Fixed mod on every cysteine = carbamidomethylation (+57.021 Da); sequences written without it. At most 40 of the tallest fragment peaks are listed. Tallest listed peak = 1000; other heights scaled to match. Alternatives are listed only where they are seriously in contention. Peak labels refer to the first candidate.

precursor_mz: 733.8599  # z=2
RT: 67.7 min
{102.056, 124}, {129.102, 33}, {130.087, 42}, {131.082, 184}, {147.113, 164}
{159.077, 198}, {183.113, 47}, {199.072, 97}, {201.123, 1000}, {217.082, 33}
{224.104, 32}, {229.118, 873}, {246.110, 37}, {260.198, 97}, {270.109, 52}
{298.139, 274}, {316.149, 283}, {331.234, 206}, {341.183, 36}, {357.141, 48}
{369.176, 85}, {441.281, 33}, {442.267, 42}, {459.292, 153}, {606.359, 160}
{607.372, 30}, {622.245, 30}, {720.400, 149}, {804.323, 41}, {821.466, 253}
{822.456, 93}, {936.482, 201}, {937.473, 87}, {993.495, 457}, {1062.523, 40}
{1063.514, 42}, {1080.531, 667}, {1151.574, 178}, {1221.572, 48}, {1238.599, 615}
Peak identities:
102.056 imm(E)
129.102 y1-H2O
130.087 y1-NH3
131.082 internal SA-CO
147.113 y1
159.077 internal SA
199.072 internal ES-H2O
201.123 a2
217.082 internal ES
229.118 b2
246.110 internal SAS
260.198 y2
298.139 b3-H2O
316.149 b3
331.234 y3
369.176 b4-H2O
441.281 y4-H2O
442.267 y4-NH3
459.292 y4
606.359 y5
720.400 y6
936.482 y8
993.495 y9
1062.523 y10-H2O
1063.514 y10-NH3
1080.531 y10
1151.574 y11
1221.572 y12-NH3
1238.599 y12
Best hit: VESASGDTNFQALK (near certain)
Chemical formula: C62H99N17O24
Calculated monoisotopic mass: 1465.7049 Da
Mass error: +0.2 ppm
Cleavages seen: 11 of 13
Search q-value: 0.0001
Measured neutral mass: 1465.705 Da
Residues whose order the peaks leave open: V1-E2, D7-T8

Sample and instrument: Proteins were subjected to digestion with trypsin. Which instrument? Q Exactive.